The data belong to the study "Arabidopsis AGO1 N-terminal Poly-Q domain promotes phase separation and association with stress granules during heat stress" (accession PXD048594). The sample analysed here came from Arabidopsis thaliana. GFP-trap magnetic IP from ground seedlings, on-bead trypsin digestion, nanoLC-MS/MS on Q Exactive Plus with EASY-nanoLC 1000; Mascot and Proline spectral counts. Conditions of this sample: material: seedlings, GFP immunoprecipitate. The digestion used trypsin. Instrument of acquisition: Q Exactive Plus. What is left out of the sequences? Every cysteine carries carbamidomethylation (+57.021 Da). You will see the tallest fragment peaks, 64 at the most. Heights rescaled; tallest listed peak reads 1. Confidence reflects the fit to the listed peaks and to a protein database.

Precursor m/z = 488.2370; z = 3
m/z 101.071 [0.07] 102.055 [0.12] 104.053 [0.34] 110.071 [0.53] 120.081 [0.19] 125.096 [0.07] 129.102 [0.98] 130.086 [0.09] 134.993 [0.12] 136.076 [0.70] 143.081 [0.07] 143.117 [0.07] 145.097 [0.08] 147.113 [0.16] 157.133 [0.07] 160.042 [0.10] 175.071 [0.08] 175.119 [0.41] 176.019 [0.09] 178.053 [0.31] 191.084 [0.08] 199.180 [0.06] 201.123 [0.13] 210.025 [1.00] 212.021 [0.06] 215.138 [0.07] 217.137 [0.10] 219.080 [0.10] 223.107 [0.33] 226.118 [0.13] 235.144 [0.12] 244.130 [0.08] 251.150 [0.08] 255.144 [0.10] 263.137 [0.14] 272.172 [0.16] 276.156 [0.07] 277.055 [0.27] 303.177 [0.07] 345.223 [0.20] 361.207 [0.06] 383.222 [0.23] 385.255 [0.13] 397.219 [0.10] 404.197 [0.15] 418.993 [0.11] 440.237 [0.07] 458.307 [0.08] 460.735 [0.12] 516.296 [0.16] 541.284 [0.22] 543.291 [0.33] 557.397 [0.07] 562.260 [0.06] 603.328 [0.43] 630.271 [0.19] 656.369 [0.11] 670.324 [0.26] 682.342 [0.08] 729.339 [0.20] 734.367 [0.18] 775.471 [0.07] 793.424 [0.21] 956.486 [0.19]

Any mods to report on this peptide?
No, none.

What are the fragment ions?
101.071 immonium Q | 102.055 immonium E | 104.053 immonium M | 120.081 b2-H2O++ | 175.119 y1 | 255.144 y2-NH3 | 272.172 y2 | 385.255 y3 | 516.296 y4 | 603.328 y5 | 630.271 b5 | 729.339 b6 | 734.367 y6

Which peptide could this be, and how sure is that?
KQDEEVMSMLPR
Posterior probability: 0.98
Probably co-isolated: VYDKYGDYIGIR (3+, m/z 487.92): 263.137 b2 | 345.223 y3 | 458.307 y4 | 793.424 y7 | 956.486 y8